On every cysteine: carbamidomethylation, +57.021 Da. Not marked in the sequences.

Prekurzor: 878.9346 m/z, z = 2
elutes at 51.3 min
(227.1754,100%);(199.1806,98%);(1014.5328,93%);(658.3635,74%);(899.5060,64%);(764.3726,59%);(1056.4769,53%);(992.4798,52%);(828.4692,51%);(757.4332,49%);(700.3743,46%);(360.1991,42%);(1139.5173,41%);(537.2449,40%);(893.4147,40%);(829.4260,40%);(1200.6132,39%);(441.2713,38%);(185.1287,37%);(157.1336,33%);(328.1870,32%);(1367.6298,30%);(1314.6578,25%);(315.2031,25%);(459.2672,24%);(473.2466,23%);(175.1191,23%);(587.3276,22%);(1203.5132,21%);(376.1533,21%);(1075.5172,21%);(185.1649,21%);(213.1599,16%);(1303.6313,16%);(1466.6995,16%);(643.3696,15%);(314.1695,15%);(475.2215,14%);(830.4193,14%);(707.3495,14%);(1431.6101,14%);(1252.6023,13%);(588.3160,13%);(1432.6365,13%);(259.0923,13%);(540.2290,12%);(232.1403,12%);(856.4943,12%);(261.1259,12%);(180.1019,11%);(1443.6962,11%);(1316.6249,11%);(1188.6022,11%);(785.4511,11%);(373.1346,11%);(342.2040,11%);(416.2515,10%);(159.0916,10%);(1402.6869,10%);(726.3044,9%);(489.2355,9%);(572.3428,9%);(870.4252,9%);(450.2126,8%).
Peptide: ALEENWDAAVAQVGAGR
Confidence in the match: near certain, 99%
Modified residues: none; Chemical formula: C75H117N23O26; Calculated mass: 1755.8540 Da; Precursor error: +0.4 ppm; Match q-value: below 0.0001; Source protein: Cyclopropane-fatty-acyl-phospholipid synthase (cfa, Q0RHH6); Taxon: Frankia alni; Precursor neutral mass: 1755.855 Da; Residues the ladder does not order: A1-L2, G14-A15
Marked peaks: [(157.1336, "a_2"), (159.0916, "W immonium"), (175.1191, "y_1"), (185.1287, "b_2"), (232.1403, "y_2"), (314.1695, "b_3"), (360.1991, "y_4"), (373.1346, "internal-EEN"), (459.2672, "y_5"), (540.2290, "b_5-NH3"), (587.3276, "y_6"), (658.3635, "y_7"), (726.3044, "b_6-NH3"), (757.4332, "y_8"), (828.4692, "y_9"), (870.4252, "parent-NH3^2+"), (899.5060, "y_10"), (1014.5328, "y_11"), (1200.6132, "y_12"), (1314.6578, "y_13"), (1443.6962, "y_14")]
Likely also present: LIVDLM[Oxidation]YEGGISQM[Oxidation]R [z=2] - b_2 227.1754, b_4 441.2713, y_3 450.2126, y_4 537.2449, y_6 707.3495, y_7 764.3726, y_8 893.4147, y_9 1056.4769, y_10 1203.5132

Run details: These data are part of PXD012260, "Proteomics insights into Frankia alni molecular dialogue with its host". Sampled organism(s): Frankia alni ACN14a. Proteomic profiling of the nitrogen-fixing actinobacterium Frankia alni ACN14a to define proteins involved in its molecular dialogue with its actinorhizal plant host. Sample details: strain: ACN14a. The sample was digested using trypsin. Instrument: Q Exactive.